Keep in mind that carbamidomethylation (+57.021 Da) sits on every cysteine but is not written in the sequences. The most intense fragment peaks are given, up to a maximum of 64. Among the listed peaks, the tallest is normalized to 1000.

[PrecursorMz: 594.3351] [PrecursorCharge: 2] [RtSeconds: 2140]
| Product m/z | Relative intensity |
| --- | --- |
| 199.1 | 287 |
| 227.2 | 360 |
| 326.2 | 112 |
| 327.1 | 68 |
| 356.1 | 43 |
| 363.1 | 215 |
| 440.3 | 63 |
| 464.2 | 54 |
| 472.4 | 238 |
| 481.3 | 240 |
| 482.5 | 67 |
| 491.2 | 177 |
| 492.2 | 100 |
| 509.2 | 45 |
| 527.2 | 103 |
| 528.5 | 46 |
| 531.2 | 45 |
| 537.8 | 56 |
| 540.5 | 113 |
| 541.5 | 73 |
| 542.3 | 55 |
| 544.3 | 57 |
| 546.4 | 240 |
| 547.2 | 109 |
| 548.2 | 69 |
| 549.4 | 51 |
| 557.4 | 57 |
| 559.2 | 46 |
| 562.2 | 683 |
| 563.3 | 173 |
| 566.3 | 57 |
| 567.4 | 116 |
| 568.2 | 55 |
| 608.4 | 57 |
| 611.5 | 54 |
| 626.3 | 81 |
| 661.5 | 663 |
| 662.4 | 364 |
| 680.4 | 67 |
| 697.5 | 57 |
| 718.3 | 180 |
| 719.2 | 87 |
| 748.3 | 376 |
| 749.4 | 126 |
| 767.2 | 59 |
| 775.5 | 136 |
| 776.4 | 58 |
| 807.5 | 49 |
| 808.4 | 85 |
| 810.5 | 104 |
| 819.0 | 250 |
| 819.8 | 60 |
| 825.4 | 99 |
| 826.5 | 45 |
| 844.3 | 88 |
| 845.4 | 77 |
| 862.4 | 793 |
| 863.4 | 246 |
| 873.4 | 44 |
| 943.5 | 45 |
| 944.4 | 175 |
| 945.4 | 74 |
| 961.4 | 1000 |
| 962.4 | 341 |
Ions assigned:
- y3, 363.1
- y4, 491.2
- y5, 562.2
- y6, 661.5
- y7, 748.3
- y8, 862.4
- y9, 961.4
- y9 2+, 481.3
- y10 2+, 537.8
- b2, 227.2
- b3, 326.2
- b4, 440.3
- b5, 527.2
- b6, 626.3
- b7, 697.5
- b8, 825.4
- y5-H2O, 544.3
- y8-H2O, 844.3
- y9-H2O, 943.5
- y9-NH3, 944.4
- b5-H2O, 509.2
- b6-H2O, 608.4
- b7-NH3, 680.4
- b8-H2O, 807.5
- b8-NH3, 808.4
- a2, 199.1
- y5 M+1, 563.3
- y6 M+1, 662.4
- y7 M+1, 749.4
- b8 M+1, 826.5
- y8 M+1, 863.4
- y9-NH3 M+1, 945.4
- y9 M+1, 962.4
Interpretation: ILVNSVAQSEK
Confidence in the match: firm, 99%
Also possible: none
Mods: none; Precursor error: -0.1 ppm; Explained intensity: 72%; Cleavages seen: 8 of 10; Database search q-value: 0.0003; Protein match: COP9 signalosome complex subunit 12 (TCDM_04771, V5BKA5); Location: 264-274; Protein's organism: Trypanosoma cruzi; Measured neutral mass: 1186.656 Da; Stretches of unproven order: S9-K11

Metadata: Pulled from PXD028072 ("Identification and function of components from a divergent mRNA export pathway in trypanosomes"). The sample under study is from Trypanosoma cruzi Dm28c. Conditions of this sample: strain: Dm28c; treatment: pull-down bait TcSub2. The protease here was trypsin. The instrument used was LTQ Orbitrap XL ETD. Fragments were measured at unit resolution, so match them within 0.5 m/z.